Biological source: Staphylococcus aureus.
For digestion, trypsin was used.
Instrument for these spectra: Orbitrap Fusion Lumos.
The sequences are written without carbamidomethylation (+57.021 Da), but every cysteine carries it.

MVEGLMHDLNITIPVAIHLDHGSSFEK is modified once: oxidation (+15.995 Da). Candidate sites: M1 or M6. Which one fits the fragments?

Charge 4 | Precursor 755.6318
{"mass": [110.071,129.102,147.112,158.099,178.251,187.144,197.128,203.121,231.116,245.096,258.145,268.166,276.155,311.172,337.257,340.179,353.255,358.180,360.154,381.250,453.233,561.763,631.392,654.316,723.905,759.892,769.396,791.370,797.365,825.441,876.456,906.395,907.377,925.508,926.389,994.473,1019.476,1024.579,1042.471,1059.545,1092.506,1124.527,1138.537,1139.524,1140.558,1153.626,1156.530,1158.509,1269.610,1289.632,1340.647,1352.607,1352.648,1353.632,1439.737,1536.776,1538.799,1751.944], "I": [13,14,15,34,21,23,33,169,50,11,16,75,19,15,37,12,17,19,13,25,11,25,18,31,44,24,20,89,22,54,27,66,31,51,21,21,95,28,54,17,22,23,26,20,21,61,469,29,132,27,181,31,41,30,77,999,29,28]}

site: M6 | peptide: MVEGLM(ox)HDLNITIPVAIHLDHGSSFEK. ion(s): b2 at 231.116 and b3 at 360.154 | fits: M6 | does not fit: M1.

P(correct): 0.98
Peaks accounted for: y1 (147.112) | y2 (276.155) | y6 (654.316) | y7 (791.370) | y8 (906.395) | y9 (1019.476) | y12 (1340.647) | y13 (1439.737) | y14 (1536.776) | y15^2 (825.441) | b2 (231.116) | b3 (360.154) | b9 (1042.471) | b10 (1156.530) | b11 (1269.610) | y1-18 (129.102) | y2-18 (258.145) | y10-18 (1138.537) | y10-17 (1139.524) | y14-18^2 (759.892) | b12-18 (1352.648) | b12-17 (1353.632) | a2 (203.121) | internal-PV (197.128) | internal-PVA (268.166) | internal-IPVA (381.250) | internal-PVAIHL (631.392) | Imm-H (110.071)